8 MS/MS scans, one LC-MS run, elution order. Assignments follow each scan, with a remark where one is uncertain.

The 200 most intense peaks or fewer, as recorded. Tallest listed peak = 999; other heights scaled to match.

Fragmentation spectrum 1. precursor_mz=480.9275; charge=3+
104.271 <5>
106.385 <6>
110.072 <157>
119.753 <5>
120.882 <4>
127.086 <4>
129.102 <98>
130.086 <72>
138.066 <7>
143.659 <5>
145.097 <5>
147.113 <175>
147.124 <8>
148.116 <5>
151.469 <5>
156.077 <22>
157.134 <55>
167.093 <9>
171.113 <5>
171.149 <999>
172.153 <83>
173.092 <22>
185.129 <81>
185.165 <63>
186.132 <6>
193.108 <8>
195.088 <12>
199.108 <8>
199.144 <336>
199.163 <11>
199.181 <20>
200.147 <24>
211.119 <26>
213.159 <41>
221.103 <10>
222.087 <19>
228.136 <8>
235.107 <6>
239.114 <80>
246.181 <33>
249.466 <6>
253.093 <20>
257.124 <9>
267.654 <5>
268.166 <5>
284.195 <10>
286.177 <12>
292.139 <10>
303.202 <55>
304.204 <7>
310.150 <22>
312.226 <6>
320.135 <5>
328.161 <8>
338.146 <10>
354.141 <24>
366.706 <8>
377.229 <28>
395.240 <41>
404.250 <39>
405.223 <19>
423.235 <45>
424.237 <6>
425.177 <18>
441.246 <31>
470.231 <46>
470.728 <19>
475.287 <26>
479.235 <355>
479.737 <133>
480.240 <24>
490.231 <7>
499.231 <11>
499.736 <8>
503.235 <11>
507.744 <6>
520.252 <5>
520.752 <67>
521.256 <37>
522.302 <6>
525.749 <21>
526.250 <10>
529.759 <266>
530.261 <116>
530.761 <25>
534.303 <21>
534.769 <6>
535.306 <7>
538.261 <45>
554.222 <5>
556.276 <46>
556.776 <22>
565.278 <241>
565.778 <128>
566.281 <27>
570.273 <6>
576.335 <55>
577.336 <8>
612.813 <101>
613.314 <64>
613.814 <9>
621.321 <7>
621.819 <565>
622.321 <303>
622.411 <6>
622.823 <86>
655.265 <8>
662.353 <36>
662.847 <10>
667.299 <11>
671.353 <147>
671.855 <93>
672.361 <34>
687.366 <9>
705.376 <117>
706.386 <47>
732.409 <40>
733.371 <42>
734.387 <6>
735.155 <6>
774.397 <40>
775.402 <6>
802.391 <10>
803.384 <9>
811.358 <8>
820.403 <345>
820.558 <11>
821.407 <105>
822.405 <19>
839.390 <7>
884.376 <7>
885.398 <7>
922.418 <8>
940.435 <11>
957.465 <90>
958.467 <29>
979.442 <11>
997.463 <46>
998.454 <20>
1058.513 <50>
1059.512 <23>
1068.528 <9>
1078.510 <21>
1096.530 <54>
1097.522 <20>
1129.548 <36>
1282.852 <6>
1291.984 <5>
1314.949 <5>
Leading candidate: unidentified
Some peaks fit a peptide that may have been co-isolated: VVLATHNETATGVK, 3+, precursor 480.60. Ions: y1 147.11, b2 199.14, y2 246.18, y3 303.20, b3 312.23, y4 404.25, y5 475.29, y6 576.34, y7 705.38

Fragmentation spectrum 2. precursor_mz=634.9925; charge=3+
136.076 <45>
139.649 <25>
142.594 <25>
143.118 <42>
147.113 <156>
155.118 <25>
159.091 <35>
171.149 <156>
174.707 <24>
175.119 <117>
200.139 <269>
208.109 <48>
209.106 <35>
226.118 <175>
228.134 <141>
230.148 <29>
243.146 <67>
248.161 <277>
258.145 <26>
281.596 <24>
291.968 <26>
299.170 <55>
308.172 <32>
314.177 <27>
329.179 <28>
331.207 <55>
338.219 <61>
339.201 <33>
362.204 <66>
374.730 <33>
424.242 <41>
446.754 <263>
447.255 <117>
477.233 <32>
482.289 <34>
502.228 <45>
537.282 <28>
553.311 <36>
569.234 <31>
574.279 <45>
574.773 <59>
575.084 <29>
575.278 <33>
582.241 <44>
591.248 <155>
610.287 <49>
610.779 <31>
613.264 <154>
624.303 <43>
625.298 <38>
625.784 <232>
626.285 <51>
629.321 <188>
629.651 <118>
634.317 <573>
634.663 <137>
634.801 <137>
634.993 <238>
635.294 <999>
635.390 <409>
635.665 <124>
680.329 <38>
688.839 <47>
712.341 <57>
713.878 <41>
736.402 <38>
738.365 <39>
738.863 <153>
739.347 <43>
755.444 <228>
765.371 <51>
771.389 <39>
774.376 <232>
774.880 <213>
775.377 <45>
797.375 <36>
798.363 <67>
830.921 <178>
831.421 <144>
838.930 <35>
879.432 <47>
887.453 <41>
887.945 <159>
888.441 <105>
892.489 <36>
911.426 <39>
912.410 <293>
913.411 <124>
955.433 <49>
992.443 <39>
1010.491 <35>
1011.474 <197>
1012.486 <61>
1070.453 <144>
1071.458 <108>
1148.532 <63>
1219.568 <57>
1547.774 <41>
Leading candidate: none found
Some peaks fit a peptide that may have been co-isolated: KNIATGVAHVNSSFNNTK, 3+, precursor 634.66. Ions: y1 147.11, b2 243.15, y2 248.16, y3 362.20, b8 755.44, y7 797.38, y8 911.43, y9 1010.49

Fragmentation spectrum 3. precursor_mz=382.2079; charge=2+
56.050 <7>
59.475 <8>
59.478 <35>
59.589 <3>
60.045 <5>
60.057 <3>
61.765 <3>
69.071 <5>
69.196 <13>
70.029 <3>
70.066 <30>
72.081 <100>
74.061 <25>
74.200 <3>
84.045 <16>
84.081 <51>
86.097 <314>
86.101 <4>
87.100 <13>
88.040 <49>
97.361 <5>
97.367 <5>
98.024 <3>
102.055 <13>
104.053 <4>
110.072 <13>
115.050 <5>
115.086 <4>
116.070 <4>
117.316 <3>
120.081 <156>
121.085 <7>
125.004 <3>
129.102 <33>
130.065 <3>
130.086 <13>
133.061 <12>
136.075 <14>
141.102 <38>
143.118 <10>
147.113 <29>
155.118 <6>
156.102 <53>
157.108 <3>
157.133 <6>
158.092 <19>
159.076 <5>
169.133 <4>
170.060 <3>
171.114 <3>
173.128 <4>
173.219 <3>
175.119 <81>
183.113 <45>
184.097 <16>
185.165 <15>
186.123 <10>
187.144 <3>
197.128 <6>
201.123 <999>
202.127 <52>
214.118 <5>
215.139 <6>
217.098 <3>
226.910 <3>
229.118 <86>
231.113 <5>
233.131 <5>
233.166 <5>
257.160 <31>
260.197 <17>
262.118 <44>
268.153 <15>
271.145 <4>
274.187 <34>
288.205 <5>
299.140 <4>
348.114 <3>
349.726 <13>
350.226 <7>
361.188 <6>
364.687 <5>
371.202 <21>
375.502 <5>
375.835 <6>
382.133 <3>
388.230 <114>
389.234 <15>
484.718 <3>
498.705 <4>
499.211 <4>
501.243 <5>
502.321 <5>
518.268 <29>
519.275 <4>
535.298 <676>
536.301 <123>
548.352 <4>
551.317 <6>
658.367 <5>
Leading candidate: unassigned

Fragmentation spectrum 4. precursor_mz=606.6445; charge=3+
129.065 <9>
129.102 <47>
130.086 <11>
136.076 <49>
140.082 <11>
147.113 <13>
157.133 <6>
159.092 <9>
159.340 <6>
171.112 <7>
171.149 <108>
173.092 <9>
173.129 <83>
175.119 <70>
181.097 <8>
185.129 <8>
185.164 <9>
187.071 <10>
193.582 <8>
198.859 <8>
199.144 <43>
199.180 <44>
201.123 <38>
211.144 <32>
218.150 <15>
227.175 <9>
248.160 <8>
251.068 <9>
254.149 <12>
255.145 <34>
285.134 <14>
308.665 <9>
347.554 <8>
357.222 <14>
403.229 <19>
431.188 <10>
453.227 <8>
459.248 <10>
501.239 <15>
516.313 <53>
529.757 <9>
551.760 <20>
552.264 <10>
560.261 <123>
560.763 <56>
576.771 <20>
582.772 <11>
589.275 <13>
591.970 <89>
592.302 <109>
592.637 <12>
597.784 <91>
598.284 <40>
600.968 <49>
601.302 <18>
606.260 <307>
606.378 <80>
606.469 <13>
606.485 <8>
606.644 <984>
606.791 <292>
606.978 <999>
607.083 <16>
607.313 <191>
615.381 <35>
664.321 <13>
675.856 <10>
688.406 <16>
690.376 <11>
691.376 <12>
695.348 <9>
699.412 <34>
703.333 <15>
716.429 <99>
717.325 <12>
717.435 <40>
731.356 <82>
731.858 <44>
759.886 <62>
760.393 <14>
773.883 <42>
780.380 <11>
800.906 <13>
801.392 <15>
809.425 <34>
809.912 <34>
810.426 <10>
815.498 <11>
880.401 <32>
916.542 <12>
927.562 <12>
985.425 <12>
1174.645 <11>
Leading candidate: not identified

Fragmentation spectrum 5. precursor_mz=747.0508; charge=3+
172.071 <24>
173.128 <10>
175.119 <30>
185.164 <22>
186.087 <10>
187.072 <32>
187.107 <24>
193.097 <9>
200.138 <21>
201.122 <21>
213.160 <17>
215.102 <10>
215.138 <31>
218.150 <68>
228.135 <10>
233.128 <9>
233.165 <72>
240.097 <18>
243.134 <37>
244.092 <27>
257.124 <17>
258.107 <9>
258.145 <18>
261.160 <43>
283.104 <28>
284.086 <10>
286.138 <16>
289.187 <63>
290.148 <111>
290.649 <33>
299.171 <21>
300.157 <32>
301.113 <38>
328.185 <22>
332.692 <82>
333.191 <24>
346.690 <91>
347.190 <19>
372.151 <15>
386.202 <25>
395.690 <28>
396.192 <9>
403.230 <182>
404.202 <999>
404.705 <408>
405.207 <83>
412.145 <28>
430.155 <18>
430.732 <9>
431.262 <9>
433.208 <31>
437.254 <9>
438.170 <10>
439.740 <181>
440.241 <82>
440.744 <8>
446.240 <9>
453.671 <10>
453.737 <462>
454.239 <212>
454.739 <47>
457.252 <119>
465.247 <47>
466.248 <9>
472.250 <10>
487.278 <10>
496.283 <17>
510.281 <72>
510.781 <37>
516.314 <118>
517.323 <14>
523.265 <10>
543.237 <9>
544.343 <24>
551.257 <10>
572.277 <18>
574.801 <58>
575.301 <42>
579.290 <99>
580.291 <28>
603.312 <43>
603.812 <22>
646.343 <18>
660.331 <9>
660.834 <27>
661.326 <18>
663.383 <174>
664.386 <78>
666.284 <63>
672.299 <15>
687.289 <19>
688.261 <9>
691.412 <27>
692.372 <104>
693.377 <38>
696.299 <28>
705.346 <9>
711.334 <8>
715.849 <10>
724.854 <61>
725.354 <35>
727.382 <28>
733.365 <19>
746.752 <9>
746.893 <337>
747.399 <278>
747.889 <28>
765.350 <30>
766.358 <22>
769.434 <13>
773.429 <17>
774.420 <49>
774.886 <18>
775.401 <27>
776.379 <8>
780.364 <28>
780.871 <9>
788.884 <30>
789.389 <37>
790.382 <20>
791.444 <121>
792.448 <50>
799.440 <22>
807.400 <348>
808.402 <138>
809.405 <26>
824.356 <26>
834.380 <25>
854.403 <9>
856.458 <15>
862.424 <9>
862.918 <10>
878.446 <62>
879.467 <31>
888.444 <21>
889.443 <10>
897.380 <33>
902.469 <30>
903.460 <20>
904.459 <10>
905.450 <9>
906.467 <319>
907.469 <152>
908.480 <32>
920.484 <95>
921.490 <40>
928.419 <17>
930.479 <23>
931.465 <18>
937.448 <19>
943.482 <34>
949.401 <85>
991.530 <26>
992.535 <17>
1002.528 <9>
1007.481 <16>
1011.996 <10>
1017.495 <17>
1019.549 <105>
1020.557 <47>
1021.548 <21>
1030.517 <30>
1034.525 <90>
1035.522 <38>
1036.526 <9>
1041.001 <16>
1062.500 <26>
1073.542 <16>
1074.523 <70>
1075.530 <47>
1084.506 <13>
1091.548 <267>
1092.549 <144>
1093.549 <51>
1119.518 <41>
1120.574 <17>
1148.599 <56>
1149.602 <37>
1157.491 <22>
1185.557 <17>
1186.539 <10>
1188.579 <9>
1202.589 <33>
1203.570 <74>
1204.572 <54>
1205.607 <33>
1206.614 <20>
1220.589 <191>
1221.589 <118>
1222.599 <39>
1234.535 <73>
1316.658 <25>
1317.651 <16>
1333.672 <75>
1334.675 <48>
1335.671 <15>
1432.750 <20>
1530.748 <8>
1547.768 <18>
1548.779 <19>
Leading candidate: unidentified

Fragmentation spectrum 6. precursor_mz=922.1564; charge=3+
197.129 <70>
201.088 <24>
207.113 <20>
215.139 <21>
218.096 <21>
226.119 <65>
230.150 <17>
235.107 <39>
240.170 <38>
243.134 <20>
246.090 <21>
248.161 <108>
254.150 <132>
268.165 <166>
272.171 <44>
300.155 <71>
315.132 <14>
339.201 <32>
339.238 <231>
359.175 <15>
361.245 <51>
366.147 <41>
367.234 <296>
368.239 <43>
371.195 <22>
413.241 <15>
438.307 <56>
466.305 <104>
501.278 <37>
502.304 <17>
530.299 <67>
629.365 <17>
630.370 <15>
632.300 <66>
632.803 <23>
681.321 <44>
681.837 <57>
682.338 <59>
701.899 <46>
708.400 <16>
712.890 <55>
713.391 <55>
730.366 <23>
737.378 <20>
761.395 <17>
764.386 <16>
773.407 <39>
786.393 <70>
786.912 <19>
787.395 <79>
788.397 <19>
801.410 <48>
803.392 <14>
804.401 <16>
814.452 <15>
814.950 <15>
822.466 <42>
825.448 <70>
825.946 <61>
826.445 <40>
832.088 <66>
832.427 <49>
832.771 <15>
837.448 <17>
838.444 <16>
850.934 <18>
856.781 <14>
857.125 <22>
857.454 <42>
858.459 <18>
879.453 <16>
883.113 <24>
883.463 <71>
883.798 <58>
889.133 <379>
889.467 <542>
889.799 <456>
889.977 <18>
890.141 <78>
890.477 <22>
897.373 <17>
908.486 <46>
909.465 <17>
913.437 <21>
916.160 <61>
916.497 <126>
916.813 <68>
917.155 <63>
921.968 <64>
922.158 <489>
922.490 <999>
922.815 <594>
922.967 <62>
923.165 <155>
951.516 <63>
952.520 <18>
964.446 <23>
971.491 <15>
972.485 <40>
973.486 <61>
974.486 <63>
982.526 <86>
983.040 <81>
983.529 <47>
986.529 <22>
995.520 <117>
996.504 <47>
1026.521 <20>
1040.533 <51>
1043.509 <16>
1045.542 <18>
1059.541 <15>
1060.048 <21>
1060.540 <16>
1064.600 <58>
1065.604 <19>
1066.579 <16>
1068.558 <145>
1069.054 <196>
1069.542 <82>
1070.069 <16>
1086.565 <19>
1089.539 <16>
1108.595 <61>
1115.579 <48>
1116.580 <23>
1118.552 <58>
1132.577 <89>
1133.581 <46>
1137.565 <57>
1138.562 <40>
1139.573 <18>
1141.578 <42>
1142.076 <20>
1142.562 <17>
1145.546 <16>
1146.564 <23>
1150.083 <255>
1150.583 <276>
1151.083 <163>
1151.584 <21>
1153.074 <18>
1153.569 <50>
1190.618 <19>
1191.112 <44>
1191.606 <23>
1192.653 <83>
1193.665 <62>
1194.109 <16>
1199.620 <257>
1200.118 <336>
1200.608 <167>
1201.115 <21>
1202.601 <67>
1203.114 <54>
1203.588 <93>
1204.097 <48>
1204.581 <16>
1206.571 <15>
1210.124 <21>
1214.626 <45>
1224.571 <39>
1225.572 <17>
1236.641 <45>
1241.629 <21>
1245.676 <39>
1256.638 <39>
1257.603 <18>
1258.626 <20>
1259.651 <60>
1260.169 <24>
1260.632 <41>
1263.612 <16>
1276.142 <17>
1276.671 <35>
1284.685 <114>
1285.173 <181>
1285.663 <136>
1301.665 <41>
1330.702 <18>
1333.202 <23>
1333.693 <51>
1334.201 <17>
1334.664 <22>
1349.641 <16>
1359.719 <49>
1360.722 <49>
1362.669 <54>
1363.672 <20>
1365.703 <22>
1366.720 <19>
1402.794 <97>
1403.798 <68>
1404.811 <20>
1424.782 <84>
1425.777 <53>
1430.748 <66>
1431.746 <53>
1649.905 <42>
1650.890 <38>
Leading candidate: none found

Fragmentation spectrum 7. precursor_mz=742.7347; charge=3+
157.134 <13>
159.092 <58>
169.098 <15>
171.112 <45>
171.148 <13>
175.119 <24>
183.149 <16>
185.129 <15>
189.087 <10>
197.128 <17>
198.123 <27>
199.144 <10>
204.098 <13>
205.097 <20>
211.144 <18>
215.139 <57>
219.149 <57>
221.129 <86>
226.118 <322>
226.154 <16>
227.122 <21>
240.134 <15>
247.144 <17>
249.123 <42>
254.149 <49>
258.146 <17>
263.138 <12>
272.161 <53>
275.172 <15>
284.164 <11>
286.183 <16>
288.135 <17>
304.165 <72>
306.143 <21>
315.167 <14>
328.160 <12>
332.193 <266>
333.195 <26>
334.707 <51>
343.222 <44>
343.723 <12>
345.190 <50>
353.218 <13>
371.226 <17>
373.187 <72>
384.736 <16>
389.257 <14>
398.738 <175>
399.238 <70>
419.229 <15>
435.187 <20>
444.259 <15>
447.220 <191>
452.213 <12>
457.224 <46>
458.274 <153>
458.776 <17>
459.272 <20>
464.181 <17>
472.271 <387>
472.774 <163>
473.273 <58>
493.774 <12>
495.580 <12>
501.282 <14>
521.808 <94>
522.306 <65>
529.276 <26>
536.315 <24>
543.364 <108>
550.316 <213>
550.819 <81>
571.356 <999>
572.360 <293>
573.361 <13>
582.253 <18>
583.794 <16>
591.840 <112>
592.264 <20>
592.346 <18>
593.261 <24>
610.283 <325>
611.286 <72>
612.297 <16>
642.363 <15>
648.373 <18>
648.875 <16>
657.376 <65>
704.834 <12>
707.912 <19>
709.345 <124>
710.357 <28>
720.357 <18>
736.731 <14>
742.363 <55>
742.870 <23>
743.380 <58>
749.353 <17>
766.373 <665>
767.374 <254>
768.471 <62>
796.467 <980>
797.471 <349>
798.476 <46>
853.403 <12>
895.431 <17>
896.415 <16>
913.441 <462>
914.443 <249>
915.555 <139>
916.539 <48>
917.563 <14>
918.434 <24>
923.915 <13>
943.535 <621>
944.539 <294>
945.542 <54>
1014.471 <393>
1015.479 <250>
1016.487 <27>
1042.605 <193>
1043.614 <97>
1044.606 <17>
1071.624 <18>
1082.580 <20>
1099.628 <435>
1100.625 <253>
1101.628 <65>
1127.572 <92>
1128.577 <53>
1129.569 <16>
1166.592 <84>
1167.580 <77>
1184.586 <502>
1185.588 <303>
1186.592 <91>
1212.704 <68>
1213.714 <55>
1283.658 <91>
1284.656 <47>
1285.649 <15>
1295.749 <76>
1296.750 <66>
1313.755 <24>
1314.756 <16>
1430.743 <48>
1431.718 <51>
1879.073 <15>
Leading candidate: no reliable match

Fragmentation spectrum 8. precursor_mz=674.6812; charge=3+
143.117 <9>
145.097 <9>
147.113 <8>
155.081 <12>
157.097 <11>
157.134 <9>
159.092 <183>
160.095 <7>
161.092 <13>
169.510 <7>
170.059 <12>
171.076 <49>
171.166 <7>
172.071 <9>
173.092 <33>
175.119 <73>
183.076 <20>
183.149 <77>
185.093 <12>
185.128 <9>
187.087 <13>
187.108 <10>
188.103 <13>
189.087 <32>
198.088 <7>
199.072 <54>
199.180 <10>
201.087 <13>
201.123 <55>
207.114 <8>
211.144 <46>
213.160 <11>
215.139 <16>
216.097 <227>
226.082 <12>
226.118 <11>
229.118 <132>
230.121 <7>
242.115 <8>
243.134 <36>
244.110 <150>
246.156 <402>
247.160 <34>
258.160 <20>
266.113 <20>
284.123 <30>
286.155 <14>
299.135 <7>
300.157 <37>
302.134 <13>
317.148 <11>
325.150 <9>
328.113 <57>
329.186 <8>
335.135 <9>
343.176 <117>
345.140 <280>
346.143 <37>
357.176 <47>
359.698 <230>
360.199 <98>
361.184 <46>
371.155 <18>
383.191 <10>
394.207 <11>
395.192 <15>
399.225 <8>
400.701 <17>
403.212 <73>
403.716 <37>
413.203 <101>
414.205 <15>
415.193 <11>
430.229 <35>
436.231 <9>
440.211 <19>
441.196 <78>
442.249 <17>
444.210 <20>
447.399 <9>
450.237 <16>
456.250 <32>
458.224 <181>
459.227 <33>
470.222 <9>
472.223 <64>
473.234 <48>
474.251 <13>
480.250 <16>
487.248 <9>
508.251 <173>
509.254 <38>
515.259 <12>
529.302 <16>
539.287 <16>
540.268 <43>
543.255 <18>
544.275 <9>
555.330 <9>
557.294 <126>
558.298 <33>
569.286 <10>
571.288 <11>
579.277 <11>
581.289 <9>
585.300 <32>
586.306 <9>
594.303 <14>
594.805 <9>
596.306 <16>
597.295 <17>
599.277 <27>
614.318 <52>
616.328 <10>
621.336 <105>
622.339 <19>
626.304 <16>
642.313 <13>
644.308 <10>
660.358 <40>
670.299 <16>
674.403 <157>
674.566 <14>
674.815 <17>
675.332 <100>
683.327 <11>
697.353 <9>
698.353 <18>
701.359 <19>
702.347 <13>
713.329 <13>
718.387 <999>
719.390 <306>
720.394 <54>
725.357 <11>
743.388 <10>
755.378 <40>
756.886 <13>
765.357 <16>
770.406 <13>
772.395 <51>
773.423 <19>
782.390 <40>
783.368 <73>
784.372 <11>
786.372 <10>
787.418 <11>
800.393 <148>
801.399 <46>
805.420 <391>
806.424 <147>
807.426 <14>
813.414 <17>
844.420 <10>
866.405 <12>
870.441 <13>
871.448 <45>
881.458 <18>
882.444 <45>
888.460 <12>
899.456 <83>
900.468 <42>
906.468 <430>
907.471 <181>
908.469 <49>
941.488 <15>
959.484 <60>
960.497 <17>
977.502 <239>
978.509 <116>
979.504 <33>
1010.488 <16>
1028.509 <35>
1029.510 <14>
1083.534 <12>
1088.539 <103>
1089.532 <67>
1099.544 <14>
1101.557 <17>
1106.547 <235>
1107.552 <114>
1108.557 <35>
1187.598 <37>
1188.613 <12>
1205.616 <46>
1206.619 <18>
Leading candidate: not identified

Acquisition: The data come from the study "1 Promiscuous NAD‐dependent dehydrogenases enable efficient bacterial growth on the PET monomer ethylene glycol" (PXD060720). The sample is from Paracoccus denitrificans SD1. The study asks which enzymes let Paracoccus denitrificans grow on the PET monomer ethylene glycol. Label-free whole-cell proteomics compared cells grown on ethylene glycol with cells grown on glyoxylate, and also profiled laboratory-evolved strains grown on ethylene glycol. Proteolysis was carried out with trypsin. Instrument used: Orbitrap Exploris 480. Fragmentation used: HCD.